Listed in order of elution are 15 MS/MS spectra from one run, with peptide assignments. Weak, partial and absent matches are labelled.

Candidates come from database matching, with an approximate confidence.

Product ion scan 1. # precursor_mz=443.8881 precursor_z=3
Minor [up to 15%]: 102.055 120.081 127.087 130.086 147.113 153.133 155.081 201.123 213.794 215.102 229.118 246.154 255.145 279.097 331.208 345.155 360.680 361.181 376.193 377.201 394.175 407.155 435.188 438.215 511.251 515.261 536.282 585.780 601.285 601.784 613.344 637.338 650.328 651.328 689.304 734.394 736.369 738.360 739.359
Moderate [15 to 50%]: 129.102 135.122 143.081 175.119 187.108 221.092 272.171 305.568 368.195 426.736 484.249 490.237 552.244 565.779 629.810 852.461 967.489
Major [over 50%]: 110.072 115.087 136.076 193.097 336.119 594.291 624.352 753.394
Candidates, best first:
1. KGDLNIHSASC(cam)K: likely
Measured neutral mass: 1328.642 Da
Labelled peaks:
110.072,imm(H)
129.102,y(1)-18
552.244,y(5)
130.086,y(1)-17
689.304,y(6)
147.113,y(1)
511.251,b(5)-17
438.215,p-17(3+)
515.261,y(9)(2+)
394.175,y(3)
345.155,y(6)(2+)
601.784,y(11)(2+) 13C
601.285,y(11)(2+)

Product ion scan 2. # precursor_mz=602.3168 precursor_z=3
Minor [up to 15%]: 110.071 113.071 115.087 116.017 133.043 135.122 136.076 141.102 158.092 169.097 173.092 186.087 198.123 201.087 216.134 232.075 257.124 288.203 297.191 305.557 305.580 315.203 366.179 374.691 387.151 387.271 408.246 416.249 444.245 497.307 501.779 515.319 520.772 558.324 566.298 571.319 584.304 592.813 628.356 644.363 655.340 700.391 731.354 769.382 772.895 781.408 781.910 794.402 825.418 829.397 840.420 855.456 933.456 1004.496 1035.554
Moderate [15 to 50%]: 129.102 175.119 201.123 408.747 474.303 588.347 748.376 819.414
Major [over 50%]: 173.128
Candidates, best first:
1. SLSKVERANAC(cam)NSVIR at M+1: toss-up
2. SLSKVERAN(deam)AC(cam)NSVIR: toss-up
Source protein: Sarcoplasmic/endoplasmic reticulum calcium ATPase 1 (Atp2a1, Q8R429)
Position in protein: 461-476
Measured neutral mass: 1803.929 Da (M+1 peak)
Labelled peaks, assuming the first:
173.128,a(2)
588.347,y(5)
748.376,y(6)
819.414,y(7)
175.119,y(1)
201.123,b(2)
474.303,y(4)
933.456,y(8)
216.134,int(SK)
133.043,imm(C(cam))
1004.496,y(9)
571.319,y(5)-17
186.087,int(AN)
387.271,y(3)
288.203,y(2)
644.363,b(6)
366.179,y(6)-17(2+)
731.354,y(6)-17
515.319,b(5)
257.124,int(ANA)
444.245,int(SKVE)
158.092,y(1)-17
374.691,y(6)(2+)
198.123,int(SK-18)
297.191,int(SKV-18)
315.203,int(SKV)
416.249,b(4)
232.075,int(AC(cam))
497.307,b(5)-18

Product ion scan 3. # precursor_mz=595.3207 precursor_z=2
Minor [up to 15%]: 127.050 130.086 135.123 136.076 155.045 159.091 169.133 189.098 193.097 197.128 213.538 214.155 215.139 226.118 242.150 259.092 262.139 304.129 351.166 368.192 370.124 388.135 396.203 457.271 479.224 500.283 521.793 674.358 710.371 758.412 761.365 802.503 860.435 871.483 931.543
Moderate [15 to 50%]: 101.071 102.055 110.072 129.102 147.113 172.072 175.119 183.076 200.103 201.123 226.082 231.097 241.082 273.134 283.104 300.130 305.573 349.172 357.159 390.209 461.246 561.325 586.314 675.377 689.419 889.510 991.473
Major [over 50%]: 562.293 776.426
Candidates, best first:
1. GNQLTLTASQR at M+1: near certain
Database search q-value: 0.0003
Source protein: Matrix extracellular phosphoglycoprotein (Mepe, Q8K4L6)
Position in protein: 349-359
Measured neutral mass: 1188.627 Da (M+1 peak)
Stretches of unproven order: G1-N2, S9-Q10
Labelled peaks:
776.426,y(7)
562.293,y(5)
675.377,y(6)
300.130,b(3)
101.071,imm(Q)
889.510,y(8)
172.072,b(2)
461.246,y(4)
283.104,b(3)-17
175.119,y(1)
273.134,y(5)-17(2+)
390.209,y(3)
215.139,int(LT)
197.128,int(LT-18)
155.045,b(2)-17
500.283,y(9)-18(2+)
242.150,int(QL)
214.155,int(QL-28)
758.412,y(7)-18

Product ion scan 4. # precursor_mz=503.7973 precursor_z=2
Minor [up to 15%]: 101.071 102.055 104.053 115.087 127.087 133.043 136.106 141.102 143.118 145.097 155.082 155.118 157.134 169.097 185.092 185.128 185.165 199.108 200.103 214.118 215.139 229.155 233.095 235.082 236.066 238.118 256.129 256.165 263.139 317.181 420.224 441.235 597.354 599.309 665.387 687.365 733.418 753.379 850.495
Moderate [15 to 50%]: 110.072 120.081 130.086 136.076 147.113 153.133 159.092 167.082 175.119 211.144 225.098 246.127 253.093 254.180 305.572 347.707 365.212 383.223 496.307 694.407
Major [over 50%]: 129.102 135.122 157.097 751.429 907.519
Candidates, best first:
1. VGVGPTIETK(+6): near certain
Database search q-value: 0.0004
Source protein: Titin (Ttn, A2ASS6)
Position in protein: 19869-19878
Measured neutral mass: 1005.580 Da
Stretches of unproven order: none
Labelled peaks:
751.429,y(7)
129.102,a(2)
135.122,y(1)-18
907.519,y(9)
157.097,b(2)
694.407,y(6)
347.707,y(6)(2+)
254.180,y(2)
153.133,y(1)
365.212,y(3)-18
496.307,y(4)
383.223,y(3)
102.055,imm(E)
850.495,y(8)
199.108,int(PT)
155.082,int(GP)
597.354,y(5)
136.106,y(1)-17
215.139,int(TI)
256.129,int(GPT)
214.118,int(GVG)
733.418,y(7)-18
238.118,int(GPT-18)
256.165,b(3)
441.235,int(PTIE)
127.087,int(GP-28)

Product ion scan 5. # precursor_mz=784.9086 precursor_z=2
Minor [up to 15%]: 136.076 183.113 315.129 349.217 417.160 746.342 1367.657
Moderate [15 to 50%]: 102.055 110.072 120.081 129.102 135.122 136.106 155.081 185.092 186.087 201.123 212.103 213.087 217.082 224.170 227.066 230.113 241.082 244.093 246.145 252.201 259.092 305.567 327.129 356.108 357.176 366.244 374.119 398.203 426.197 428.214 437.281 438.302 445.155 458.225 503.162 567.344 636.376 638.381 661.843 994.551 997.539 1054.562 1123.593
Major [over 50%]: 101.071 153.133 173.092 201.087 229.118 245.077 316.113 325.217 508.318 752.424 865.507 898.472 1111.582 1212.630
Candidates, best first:
1. LDQTGGVDFQAANVK(+6): very likely
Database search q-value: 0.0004
Source protein: Titin (Ttn, A2ASS6)
Position in protein: 13959-13973
Measured neutral mass: 1567.803 Da
Stretches of unproven order: L1-D2, D8-F9
Labelled peaks:
101.071,imm(Q)
1111.582,y(11)
898.472,y(8)
508.318,y(5)
153.133,y(1)
229.118,b(2)
1212.630,y(12)
437.281,y(4)
135.122,y(1)-18
357.176,b(3)
366.244,y(3)
1054.562,y(10)
201.123,a(2)
636.376,y(6)
136.106,y(1)-17
661.843,y(13)-18(2+)
252.201,y(2)
997.539,y(9)
120.081,imm(F)
458.225,b(4)
349.217,y(3)-17

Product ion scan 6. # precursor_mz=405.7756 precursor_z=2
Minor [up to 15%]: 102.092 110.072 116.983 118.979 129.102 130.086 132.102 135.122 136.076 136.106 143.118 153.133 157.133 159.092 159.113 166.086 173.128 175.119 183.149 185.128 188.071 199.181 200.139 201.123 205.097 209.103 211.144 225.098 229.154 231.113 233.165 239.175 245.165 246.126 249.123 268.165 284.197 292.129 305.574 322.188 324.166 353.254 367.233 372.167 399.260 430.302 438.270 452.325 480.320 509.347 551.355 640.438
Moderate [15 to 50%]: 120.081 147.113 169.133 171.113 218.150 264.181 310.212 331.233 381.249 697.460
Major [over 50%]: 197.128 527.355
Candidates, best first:
1. LGIPVIAK: near certain
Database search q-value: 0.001
Source protein: Titin (Ttn, A2ASS6)
Position in protein: 26088-26095
Measured neutral mass: 809.537 Da
Stretches of unproven order: none
Labelled peaks:
527.355,y(5)
197.128,int(PV)
331.233,y(3)
310.212,int(IPV)
697.460,y(7)
169.133,int(PV-28)
218.150,y(2)
171.113,b(2)
264.181,y(5)(2+)
381.249,b(4)
147.113,y(1)
129.102,y(1)-18
143.118,a(2)
367.233,int(GIPV)
430.302,y(4)
268.165,int(GIP)
640.438,y(6)
353.254,a(4)
130.086,y(1)-17
201.123,y(2)-17
200.139,y(2)-18
480.320,b(5)
183.149,int(IP-28)
284.197,b(3)
452.325,a(5)
211.144,int(IP)
185.128,int(IA)
157.133,int(IA-28)

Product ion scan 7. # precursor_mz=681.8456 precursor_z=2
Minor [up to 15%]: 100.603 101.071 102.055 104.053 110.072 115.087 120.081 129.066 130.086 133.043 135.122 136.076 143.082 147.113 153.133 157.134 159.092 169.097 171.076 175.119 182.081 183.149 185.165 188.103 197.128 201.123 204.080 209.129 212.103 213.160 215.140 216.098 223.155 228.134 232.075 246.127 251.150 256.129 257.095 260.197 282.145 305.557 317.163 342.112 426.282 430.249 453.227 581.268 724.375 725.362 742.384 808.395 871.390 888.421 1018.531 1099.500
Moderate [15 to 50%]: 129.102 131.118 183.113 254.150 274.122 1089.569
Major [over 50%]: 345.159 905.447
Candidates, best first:
1. LC(cam)AIPNLRENY: near certain
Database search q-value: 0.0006
Source protein: Albumin (Alb, P07724)
Position in protein: 98-108
Measured neutral mass: 1361.677 Da
Stretches of unproven order: L1-C2, N6-L7, R8-N10
Labelled peaks:
905.447,y(7)
345.159,b(3)
274.122,b(2)
1089.569,y(9)
1018.531,y(8)
232.075,int(C(cam)A)
136.076,imm(Y)
246.127,a(2)
888.421,y(7)-17
228.134,int(NL)
212.103,int(PN)
453.227,y(7)(2+)
724.375,int(PNLREN)
133.043,imm(C(cam))
204.080,int(C(cam)A-28)
317.163,a(3)
581.268,y(4)
102.055,imm(E)
808.395,y(6)
182.081,y(1)

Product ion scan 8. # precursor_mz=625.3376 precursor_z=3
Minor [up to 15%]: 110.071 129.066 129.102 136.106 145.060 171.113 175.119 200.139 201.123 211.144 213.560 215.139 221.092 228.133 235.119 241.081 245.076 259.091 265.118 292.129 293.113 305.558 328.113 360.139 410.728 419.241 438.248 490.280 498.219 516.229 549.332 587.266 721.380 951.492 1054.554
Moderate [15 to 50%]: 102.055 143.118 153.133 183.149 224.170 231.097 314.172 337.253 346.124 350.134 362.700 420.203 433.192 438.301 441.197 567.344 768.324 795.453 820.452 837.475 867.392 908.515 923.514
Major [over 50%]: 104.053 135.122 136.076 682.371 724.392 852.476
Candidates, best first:
1. VK(+6)NLTEEMAGLDETIAK(+6): near certain
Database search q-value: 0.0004
Measured neutral mass: 1872.991 Da
Stretches of unproven order: V1-E7
Labelled peaks:
852.476,y(8)
682.371,y(6)
135.122,y(1)-18
104.053,imm(M)
923.514,y(9)
224.170,y(2)
820.452,b(7)
102.055,imm(E)
567.344,y(5)
438.301,y(4)
153.133,y(1)
337.253,y(3)
795.453,y(7)
346.124,int(DET)
211.144,y(4)-17(2+)
328.113,int(DET-18)
951.492,b(8)
1054.554,y(10)
360.139,int(TEE)
410.728,b(7)(2+)
549.332,y(5)-18
136.106,y(1)-17

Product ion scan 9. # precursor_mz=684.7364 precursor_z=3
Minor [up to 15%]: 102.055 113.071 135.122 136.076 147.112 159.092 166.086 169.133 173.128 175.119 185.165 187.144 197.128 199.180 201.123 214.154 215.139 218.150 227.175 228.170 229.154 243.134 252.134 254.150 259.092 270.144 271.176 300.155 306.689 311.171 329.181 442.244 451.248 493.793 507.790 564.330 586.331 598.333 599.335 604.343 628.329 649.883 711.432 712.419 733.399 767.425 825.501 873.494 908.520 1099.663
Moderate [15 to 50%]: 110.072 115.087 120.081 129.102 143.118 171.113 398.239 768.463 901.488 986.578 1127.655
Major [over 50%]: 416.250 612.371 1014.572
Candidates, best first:
1. AGTTVRFPAIIRGVPVPTAK at M+1: very likely
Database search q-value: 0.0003
Source protein: Titin (Ttn, A2ASS6)
Position in protein: 19313-19332
Measured neutral mass: 2051.187 Da (M+1 peak)
Stretches of unproven order: A1-R6, P8-A9, G13-V14, P15-V16, P17-T18
Labelled peaks:
416.250,y(4)
612.371,y(6)
1014.572,b(10)
768.463,y(8)
120.081,imm(F)
901.488,b(9)
986.578,a(10)
1127.655,b(11)
398.239,y(4)-18
129.102,y(1)-18
197.128,int(VP)
169.133,int(VP-28)
564.330,b(11)(2+)
507.790,b(10)(2+)
254.150,int(GVP)
306.689,y(6)(2+)
218.150,y(2)
201.123,y(2)-17
199.180,int(II-28)
451.248,b(9)(2+)
442.244,b(9)-18(2+)
227.175,int(II)
270.144,int(PTA)
586.331,b(6)
873.494,a(9)
1099.663,a(11)
147.112,y(1)
252.134,int(PTA-18)
733.399,b(7)

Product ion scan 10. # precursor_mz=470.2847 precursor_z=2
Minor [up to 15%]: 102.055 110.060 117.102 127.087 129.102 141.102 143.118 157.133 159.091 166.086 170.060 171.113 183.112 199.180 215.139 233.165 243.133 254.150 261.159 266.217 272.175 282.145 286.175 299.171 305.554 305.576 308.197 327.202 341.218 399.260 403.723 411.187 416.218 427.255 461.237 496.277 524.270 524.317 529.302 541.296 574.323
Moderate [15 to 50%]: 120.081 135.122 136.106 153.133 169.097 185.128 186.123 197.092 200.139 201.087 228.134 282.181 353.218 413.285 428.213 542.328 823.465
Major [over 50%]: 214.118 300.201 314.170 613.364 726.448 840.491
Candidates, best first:
1. VNLAELFK(+6): near certain
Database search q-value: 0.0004
Source protein: Peroxiredoxin-5, mitochondrial (Prdx5, P99029)
Position in protein: 72-79
Measured neutral mass: 938.555 Da
Stretches of unproven order: none
Labelled peaks:
214.118,b(2)
300.201,y(2)
613.364,y(5)
726.448,y(6)
314.170,int(LAE)
840.491,y(7)
413.285,y(3)
197.092,b(2)-17
120.081,imm(F)
153.133,y(1)
200.139,int(NL-28)
542.328,y(4)
135.122,y(1)-18
823.465,y(7)-17
228.134,int(NL)
428.213,int(NLAE)
201.087,int(AE)
186.123,a(2)
185.128,int(LA)
136.106,y(1)-17
243.133,int(EL)
427.255,int(LAEL)
524.317,y(4)-18
233.165,int(LF-28)
299.171,int(NLA)
461.237,int(AELF)
327.202,b(3)
157.133,int(LA-28)
215.139,int(EL-28)
261.159,int(LF)
102.055,imm(E)

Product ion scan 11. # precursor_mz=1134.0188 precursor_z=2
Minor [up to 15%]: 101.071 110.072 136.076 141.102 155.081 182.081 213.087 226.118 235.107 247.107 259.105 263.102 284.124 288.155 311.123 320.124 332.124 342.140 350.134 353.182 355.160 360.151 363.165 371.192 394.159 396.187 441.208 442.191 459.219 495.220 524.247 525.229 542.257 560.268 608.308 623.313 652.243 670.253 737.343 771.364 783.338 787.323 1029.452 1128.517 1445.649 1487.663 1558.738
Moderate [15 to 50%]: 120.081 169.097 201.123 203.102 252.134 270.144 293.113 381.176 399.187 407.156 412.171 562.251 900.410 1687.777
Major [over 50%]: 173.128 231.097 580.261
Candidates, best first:
1. TVSGNTVEYELHDLEPATEY: near certain
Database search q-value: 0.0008
Source protein: Tenascin (Tnc, Q80YX1)
Position in protein: 1753-1772
Measured neutral mass: 2266.023 Da
Stretches of unproven order: T1-V2, G4-N5, V7-D13, P16-A17
Labelled peaks:
580.261,y(5)
231.097,int(TE)
173.128,a(2)
399.187,int(EPAT)
270.144,b(3)-18
293.113,y(2)-18
201.123,b(2)
169.097,int(PA)
562.251,y(5)-18
203.102,int(TE-28)
1687.777,b(15)
412.171,y(3)
441.208,b(5)-18
495.220,int(ELHD)
360.151,int(SGNT)
141.102,int(PA-28)
182.081,y(1)
110.072,imm(H)
542.257,b(6)-18
459.219,b(5)
136.076,imm(Y)
213.087,int(TE-18)
1445.649,b(13)
288.155,b(3)
442.191,b(5)-17
259.105,int(SGN)
1558.738,b(14)
311.123,y(2)
394.159,y(3)-18
560.268,b(6)

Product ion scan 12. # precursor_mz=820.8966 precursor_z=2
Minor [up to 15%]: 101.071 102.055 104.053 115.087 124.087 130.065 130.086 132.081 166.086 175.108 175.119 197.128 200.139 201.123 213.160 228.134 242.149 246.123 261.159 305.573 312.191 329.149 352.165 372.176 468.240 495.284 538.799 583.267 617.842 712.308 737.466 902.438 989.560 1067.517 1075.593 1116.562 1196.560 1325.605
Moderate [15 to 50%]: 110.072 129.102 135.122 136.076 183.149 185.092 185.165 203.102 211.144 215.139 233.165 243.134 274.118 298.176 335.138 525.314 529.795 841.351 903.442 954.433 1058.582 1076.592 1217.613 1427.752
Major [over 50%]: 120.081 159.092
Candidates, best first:
1. TTLEELLEEDGEEK(+6): very likely
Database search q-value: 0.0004
Source protein: Titin (Ttn, A2ASS6)
Position in protein: 1267-1280
Measured neutral mass: 1639.779 Da
Stretches of unproven order: G11-K14
Labelled peaks:
135.122,y(1)-18
185.092,b(2)-18
954.433,y(8)
298.176,b(3)-18
841.351,y(7)
203.102,b(2)
468.240,y(4)
1067.517,y(9)
712.308,y(6)
175.108,a(2)
583.267,y(5)
1196.560,y(10)
102.055,imm(E)
1325.605,y(11)

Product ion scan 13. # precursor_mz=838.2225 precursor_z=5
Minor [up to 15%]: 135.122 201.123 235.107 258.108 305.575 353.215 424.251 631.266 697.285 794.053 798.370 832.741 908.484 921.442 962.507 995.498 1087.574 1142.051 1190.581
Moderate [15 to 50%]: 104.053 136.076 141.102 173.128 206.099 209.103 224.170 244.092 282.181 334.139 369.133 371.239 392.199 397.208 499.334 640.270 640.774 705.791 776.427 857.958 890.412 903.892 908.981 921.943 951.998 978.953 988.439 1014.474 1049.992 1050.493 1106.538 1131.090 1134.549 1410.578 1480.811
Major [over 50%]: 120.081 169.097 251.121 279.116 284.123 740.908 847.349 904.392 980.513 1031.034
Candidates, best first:
1. MFIIDKVDGDVCSLNEFSITGSTYAPEGEVLKNDKPVR: very likely
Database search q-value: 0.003
Source protein: Sarcoplasmic/endoplasmic reticulum calcium ATPase 1 (Atp2a1, Q8R429)
Position in protein: 366-403
Measured neutral mass: 4186.076 Da
Stretches of unproven order: M1-F2, I4-D8, G9-D10, V11-E16, P26-D34, P36-R38
Labelled peaks:
251.121,a(2)
740.908,y(13)(2+)
284.123,int(PEG)
279.116,b(2)
169.097,int(AP)
120.081,imm(F)
1031.034,y(19)(2+)
980.513,y(18)(2+)
776.427,y(14)(2+)
499.334,y(4)
141.102,int(AP-28)
244.092,int(NE)
857.958,y(15)(2+)
392.199,b(3)
1480.811,y(13)
951.998,y(17)(2+)
136.076,imm(Y)
890.412,b(16)(2+)
908.981,y(16)(2+) 13C
1134.549,b(10)
1131.090,y(21)(2+)
371.239,y(3)
173.128,int(SL-28)
104.053,imm(M)
908.484,y(16)(2+)
201.123,int(SL)
1087.574,y(20)(2+)
235.107,int(FS)
962.507,b(8)

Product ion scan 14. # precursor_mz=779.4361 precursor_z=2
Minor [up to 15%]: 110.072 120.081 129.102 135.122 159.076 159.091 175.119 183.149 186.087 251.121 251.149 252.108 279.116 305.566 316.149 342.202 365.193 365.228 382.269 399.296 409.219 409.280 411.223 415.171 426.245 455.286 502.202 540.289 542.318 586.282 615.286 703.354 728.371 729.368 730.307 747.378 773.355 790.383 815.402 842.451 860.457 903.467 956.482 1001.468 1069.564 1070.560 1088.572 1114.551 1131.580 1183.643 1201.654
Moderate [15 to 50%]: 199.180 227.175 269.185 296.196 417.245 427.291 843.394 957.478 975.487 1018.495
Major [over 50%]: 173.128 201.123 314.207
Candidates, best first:
1. SLILLDLSYNHLR(cit): very likely
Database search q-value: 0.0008
Source protein: Fibromodulin (Fmod, P50608)
Position in protein: 224-236
Measured neutral mass: 1556.858 Da
Stretches of unproven order: S1-L2, H11-R13
Labelled peaks:
201.123,b(2)
314.207,b(3)
173.128,a(2)
227.175,int(LI)
199.180,int(LI-28)
427.291,b(4)
1018.495,y(8)
296.196,b(3)-18
342.202,int(LLD)
790.383,y(6)
409.280,b(4)-18
1001.468,y(8)-17
426.245,y(3)
110.072,imm(H)
251.149,int(HL)
1114.551,y(9)-17
399.296,a(4)
252.108,int(NH)
773.355,y(6)-17
365.193,int(NHL)
502.202,int(SYNH)
903.467,y(7)
455.286,int(ILLD)
703.354,y(5)
415.171,int(YNH)
316.149,int(DLS)
409.219,y(3)-17
1131.580,y(9)
159.076,y(1)-17
540.289,y(4)

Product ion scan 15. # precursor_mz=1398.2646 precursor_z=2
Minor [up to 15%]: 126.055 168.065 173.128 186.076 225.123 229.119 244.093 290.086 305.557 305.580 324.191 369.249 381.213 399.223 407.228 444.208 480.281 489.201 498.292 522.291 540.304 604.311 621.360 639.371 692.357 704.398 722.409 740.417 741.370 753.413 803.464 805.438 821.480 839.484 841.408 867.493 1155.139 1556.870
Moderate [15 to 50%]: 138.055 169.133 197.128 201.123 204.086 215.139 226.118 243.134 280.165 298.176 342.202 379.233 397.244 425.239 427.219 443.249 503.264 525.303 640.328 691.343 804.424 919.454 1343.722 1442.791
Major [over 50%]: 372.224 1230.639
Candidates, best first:
1. EIVTPVTVQ(deam)DLRVLPTIDLSTMPQK at M+1: likely
2. EIVTPVTVQDLRVLPTIDLSTMPQK at M+2: long shot
Source protein: Titin (Ttn, A2ASS6)
Position in protein: 31511-31535
Measured neutral mass: 2794.515 Da (M+1 peak)
Labelled peaks, assuming the first:
1230.639,y(11)
372.224,y(3)
1343.722,y(12)
298.176,int(VTP)
280.165,int(VTP-18)
1442.791,y(13)
243.134,b(2)
226.118,int(PQ)
425.239,b(4)-18
201.123,int(VT)
443.249,b(4)
215.139,a(2)
169.133,int(PV-28)
342.202,b(3)
397.244,int(VTPV)
804.424,y(7)
919.454,y(8)
691.343,y(6)
503.264,y(4)
197.128,int(PV)
427.219,int(PTID)
604.311,y(5)
540.304,b(5)
324.191,b(3)-18
621.360,b(6)-18
639.371,b(6)
399.223,int(TPVT)
722.409,b(7)-18
740.417,b(7)
839.484,b(8)
173.128,int(VT-28)
821.480,b(8)-18
522.291,b(5)-18
225.123,b(2)-18
229.119,int(VQ(deam))

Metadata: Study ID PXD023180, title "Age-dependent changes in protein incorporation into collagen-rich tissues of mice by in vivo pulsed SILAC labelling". Origin (species): Mus musculus. Male mice were fed a heavy-lysine SILAC diet for 3-week pulses at different ages (weaning to 7 weeks, with or without a 3-week light chase; 12–15 weeks; 42–45 weeks). The study measured new protein incorporation into cartilage, bone, skin and plasma to follow proteome turnover during skeletal growth and ageing. Digestion protease: trypsin. Fragmentation = HCD.